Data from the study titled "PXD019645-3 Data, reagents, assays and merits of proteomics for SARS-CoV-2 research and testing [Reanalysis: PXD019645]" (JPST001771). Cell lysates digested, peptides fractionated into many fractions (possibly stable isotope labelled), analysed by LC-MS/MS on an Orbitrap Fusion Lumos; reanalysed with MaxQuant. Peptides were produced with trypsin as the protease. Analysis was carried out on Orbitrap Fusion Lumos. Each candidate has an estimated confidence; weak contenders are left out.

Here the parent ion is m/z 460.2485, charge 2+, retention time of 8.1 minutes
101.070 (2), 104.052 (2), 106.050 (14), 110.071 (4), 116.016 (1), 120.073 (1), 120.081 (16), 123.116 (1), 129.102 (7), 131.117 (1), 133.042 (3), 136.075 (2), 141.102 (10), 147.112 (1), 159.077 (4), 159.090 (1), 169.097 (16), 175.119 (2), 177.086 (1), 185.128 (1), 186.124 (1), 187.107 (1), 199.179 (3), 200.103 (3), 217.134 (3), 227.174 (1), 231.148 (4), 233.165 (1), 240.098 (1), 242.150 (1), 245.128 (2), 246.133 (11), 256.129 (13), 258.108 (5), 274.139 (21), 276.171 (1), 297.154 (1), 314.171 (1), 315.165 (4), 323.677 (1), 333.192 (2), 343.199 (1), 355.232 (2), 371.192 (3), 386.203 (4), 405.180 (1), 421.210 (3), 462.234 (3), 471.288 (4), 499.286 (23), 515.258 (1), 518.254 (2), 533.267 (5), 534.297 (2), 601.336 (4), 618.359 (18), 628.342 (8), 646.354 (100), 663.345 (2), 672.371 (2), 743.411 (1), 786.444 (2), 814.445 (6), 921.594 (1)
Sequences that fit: {"KGEALFPAS": "99%"}
Modified residues: none | Monoisotopic mass: 918.4811 Da | Mass error: +1.5 ppm | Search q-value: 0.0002
Fragment annotation: {"646.354": "b6", "499.286": "b5", "274.139": "y3", "618.359": "a6", "169.097": "b2-NH3", "120.081": "immonium F", "106.050": "y1", "256.129": "y3-H2O", "628.342": "b6-H2O", "814.445": "b8", "258.108": "GEA internal", "315.165": "b3", "386.203": "b4", "471.288": "a5", "159.077": "y2-H2O", "371.192": "GEAL internal", "421.210": "y4", "217.134": "FP-CO internal", "534.297": "y5", "245.128": "FP internal", "186.124": "b2", "177.086": "y2", "743.411": "b7", "297.154": "b3-H2O", "323.677": "b6^2", "240.098": "GEA-H2O internal", "314.171": "EAL internal", "185.128": "AL internal"}